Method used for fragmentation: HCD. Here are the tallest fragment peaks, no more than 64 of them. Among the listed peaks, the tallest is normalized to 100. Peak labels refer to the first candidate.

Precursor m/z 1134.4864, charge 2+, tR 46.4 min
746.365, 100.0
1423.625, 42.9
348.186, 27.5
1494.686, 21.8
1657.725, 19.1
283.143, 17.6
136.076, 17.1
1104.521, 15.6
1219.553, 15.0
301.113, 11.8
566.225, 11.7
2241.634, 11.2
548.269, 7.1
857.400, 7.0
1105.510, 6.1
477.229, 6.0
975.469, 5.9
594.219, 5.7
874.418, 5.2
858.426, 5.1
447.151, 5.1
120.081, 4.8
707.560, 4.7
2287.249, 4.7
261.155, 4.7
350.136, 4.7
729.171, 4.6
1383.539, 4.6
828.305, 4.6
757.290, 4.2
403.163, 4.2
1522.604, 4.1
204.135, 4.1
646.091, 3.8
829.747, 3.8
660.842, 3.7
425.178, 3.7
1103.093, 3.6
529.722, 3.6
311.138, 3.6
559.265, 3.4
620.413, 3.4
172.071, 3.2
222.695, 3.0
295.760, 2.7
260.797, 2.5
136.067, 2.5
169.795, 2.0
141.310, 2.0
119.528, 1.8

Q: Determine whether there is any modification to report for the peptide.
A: No, there is none to report.

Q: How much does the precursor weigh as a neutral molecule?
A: In daltons, 2266.958, from (m/z − 1.00728) × 2.

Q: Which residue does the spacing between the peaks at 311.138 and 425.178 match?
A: A difference of 114.040 is observed; it matches asparagine (N), residue mass 114.043.

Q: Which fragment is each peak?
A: 204.135 -> y2+ +GK, 261.155 -> y3+ +G, 348.186 -> y4+ +S, 477.229 -> y5+ +E, 548.269 -> y6+ +A, 746.365 -> y8+ +PT, 874.418 -> y9+ +Q, 975.469 -> y10+ +T, 1104.521 -> y11+ +E, 1423.625 -> y14+ +GFD, 1657.725 -> y16+ +YA, 311.138 -> b2+ +YF, 425.178 -> b3+ +N, 1522.604 -> b13+, 857.400 -> y9-NH3+, 594.219 -> b5-NH3+, 283.143 -> a2+, 172.071 -> internal-NG, 301.113 -> internal-NGE, 350.136 -> internal-GEY, 120.081 -> Imm-F, 136.076 -> Imm-Y

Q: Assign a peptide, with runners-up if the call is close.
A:
* YFNGEYAGFDETQPTAESGGK | 0.99

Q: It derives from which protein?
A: Phosphoserine phosphatase (PSPH, P78330), residues 138 to 158.

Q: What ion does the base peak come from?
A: What appears at m/z 746.365 is y8+, namely the last 8 residues (PTAESGGK), charge 1+.

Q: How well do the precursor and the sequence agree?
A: Calculated m/z 1134.4900 implies an error of -3.2 ppm.

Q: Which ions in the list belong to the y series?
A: y2, y3, y4, y5, y6, y8, y9, y10, y11, y14 and y16.